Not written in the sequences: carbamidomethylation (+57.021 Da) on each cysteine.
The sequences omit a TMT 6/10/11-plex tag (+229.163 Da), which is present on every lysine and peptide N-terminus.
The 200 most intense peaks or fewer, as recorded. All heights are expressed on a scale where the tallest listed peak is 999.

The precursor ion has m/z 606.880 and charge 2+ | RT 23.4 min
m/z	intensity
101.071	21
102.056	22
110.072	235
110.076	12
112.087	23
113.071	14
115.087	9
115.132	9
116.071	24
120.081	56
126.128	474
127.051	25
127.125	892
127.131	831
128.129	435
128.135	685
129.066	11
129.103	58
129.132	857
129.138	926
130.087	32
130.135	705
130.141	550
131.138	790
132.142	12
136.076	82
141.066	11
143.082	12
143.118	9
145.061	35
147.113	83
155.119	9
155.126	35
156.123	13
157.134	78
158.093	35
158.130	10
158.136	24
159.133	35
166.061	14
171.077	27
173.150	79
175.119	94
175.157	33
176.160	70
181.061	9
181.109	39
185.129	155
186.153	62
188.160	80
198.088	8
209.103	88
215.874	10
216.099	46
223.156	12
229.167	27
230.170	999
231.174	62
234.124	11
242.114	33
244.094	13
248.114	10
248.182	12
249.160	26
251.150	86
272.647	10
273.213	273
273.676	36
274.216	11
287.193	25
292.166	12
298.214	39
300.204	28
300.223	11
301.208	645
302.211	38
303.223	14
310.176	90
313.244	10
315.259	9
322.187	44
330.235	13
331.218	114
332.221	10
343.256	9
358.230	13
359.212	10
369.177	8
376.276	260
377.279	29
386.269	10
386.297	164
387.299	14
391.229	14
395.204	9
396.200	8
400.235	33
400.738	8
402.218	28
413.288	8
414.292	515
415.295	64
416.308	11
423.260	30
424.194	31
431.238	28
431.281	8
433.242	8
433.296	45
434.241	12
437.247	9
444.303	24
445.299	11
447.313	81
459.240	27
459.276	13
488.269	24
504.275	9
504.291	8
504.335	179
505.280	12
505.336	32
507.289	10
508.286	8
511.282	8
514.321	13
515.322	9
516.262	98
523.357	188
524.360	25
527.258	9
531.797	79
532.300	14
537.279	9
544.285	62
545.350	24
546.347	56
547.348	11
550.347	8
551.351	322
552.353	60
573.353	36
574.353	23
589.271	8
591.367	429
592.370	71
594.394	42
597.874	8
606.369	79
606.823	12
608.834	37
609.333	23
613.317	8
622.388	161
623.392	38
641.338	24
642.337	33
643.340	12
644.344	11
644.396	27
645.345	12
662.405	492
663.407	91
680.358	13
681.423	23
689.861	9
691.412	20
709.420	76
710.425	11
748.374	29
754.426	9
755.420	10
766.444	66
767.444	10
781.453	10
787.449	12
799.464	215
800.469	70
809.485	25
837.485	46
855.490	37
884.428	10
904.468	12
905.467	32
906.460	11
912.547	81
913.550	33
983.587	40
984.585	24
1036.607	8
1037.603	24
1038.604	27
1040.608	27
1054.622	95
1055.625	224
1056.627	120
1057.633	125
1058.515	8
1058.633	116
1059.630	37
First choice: ALHASGAK [99%]
Modifications: only the fixed ones
Explained intensity: 78%
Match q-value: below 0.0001
Organism: Mus musculus
Measured neutral mass: 1211.745 Da
Peak identities: y1 = 376.276, y2 = 447.313, y3 = 504.335, y4 = 591.367, y5 = 662.405, y6 = 799.464, y6(2+) = 400.235, y7 = 912.547, b1 = 301.208, b2 = 414.292, b3 = 551.351, b4 = 622.388, b5 = 709.420, b6 = 766.444, b7 = 837.485, y4-18 = 573.353, y5-18 = 644.396, y6-18 = 781.453, y6-18(2+) = 391.229, b5-18 = 691.412, a1 = 273.213, a2 = 386.297, a3 = 523.357, a4 = 594.394, a5 = 681.423, a7 = 809.485, prec-18(2+) = 597.874, internal GA-28 = 101.071, internal SG-18 = 127.051, internal GA = 129.066, internal SG = 145.061, internal HA-28 = 181.109, internal ASG-18 = 198.088, internal HA = 209.103, internal ASG = 216.099, internal LH-28 = 223.156, internal LH = 251.150, internal LHA = 322.187, imm(H) = 110.072, intact tag = 230.170, reporter ion = 126.128, reporter ion = 127.125, reporter ion = 127.131, reporter ion = 128.129, reporter ion = 128.135, reporter ion = 129.132, reporter ion = 129.138, reporter ion = 130.135, reporter ion = 130.141, reporter ion = 131.138, reporter ion iso1 = 132.142, intact tag iso1 = 231.174, a1 iso1 = 274.216, b1 iso1 = 302.211, y1 iso1 = 377.279, a2 iso1 = 387.299, y6(2+) iso1 = 400.738, b2 iso1 = 415.295, y3 iso1 = 505.336, a3 iso1 = 524.360, b3 iso1 = 552.353, y4-18 iso1 = 574.353, y4 iso1 = 592.370, b4 iso1 = 623.392, y5 iso1 = 663.407, b5 iso1 = 710.425, b6 iso1 = 767.444, y6 iso1 = 800.469, y7 iso1 = 913.550

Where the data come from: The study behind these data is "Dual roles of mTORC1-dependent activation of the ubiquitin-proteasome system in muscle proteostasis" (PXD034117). The sample derives from Mus musculus. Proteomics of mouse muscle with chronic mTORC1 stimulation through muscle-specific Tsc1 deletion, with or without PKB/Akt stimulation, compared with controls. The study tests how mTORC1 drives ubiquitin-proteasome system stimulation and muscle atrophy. The sample: material: skeletal muscle. Proteins were subjected to digestion with trypsin. The data come from Q Exactive HF.